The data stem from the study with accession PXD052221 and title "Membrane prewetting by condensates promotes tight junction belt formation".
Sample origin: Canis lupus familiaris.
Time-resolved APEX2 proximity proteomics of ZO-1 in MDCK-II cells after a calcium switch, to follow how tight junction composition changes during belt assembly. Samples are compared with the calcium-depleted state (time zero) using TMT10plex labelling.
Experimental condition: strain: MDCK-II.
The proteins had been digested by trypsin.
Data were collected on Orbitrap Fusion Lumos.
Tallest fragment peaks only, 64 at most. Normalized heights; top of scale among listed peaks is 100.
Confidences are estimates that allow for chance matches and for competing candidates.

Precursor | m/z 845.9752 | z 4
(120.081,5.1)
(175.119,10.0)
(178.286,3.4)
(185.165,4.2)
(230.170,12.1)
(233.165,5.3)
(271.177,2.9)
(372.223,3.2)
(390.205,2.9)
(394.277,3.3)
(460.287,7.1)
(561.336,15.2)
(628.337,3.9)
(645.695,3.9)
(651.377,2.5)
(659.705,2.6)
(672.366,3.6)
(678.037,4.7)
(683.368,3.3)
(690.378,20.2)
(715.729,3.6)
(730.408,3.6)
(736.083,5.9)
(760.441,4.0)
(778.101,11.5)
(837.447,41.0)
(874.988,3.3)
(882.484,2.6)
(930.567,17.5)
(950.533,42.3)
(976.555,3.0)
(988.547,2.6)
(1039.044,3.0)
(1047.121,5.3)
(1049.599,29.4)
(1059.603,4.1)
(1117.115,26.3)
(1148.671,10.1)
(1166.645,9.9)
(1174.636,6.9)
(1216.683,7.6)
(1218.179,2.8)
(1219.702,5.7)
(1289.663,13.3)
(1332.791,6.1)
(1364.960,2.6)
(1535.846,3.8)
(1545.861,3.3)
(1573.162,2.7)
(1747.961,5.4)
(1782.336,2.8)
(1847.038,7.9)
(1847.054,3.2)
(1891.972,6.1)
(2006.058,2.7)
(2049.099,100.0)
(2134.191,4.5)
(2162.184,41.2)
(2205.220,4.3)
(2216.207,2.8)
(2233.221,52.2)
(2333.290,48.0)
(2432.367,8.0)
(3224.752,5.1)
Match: (tmt)-VK(tmt)EDEDDK(tmt)TVSDLAVVLFETATLR 99%
Modified residues: a TMT 6/10/11-plex tag on the N-terminus, a TMT 6/10/11-plex tag on K2 and a TMT 6/10/11-plex tag on K8 | Elemental formula: C141[13C]12H253N32[15N]3O49 | Share of listed intensity explained: 75% | Bonds covered: 16 of 23 | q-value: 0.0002 | Organism: Canis lupus | Order not shown by the fragments: V1-D4, K8-T9, S11-D12, A21-L23
Explained peaks: 120.081 = imm. F; 175.119 = y1; 230.170 = cleaved tag; 271.177 = y2-NH3; 372.223 = y3-NH3; 390.205 = internal-LFE; 460.287 = y4; 561.336 = y5; 672.366 = y6-H2O; 690.378 = y6; 778.101 = b15^3+; 837.447 = y7; 930.567 = b4; 950.533 = y8; 1049.599 = y9; 1059.603 = b5; 1117.115 = b14^2+; 1148.671 = y10; 1166.645 = b15^2+; 1174.636 = b6; 1219.702 = y11; 1289.663 = b7; 1332.791 = y12; 1747.961 = b9; 1847.038 = b10; 2049.099 = b12; 2134.191 = a13; 2162.184 = b13; 2205.220 = a14; 2216.207 = b14-NH3; 2233.221 = b14